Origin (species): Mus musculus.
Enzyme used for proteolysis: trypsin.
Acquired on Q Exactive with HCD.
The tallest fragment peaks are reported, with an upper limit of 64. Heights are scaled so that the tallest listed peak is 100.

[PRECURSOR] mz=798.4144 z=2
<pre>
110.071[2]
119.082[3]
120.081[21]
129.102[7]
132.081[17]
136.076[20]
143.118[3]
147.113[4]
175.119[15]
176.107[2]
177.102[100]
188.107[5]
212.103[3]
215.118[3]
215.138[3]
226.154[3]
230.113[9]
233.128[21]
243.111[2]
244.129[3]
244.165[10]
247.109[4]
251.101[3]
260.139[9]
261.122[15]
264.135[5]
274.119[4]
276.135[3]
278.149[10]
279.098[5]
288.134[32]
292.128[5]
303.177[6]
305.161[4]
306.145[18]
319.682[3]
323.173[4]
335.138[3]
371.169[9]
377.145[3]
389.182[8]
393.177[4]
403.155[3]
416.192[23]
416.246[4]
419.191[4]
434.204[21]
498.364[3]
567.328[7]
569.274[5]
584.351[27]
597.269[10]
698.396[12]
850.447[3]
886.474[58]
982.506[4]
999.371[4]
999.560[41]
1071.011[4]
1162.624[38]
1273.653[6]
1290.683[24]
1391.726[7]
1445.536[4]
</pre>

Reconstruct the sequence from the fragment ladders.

The 2+ precursor at m/z 798.4144 corresponds to a neutral mass of 1594.814 Da.

From a start of water plus a proton (19.018), the y ions read from the C-terminal end:
y1 175.119: +156.101 = R
y2 303.177: +128.058 = Q
y 584.351: +281.174 = an open gap
y 698.396: +114.045 = N
y 886.474: +188.078 = maybe G + M, or S + T; order not shown
y 999.560: +113.086 = L/I
y 1162.624: +163.064 = Y
y 1290.683: +128.059 = Q
y 1391.726: +101.043 = T
From the final y ion to the whole peptide (MH+): 204.10 = F with the terminal +57.02

The b-ion series, read from the N-terminus, with a start of 1.007 (one proton):
b 306.145: +305.138 = an open gap
b 434.204: +128.059 = Q
b 597.269: +163.065 = Y

What the steps support is (+57.02)-FTQYL{188.078}N{281.174}QR; they leave the rest open. Leu and Ile weigh the same, so both are written L.

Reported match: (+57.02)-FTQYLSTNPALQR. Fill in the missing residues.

188.078: ST, 188.080 by calculation
281.174: PAL, 281.174 by calculation
Its calculated mass is 1594.810 Da, and the precursor gives 1594.814.

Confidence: fairly high
Peak identities: 177.102: a1 | 886.474: y8 | 999.560: y9 | 1162.624: y10 | 288.134: b2-H2O | 584.351: y5 | 1290.683: y11 | 416.192: b3-H2O | 120.081: immonium F | 434.204: b3 | 136.076: immonium Y | 306.145: b2 | 175.119: y1 | 698.396: y6 | 278.149: a2 | 597.269: b4 | 230.113: TQ internal | 567.328: y5-NH3 | 1391.726: y12 | 1273.653: y11-NH3 | 303.177: y2 | 292.128: QY internal | 569.274: a4 | 264.135: QY-CO internal | 393.177: TQY internal | 212.103: NP internal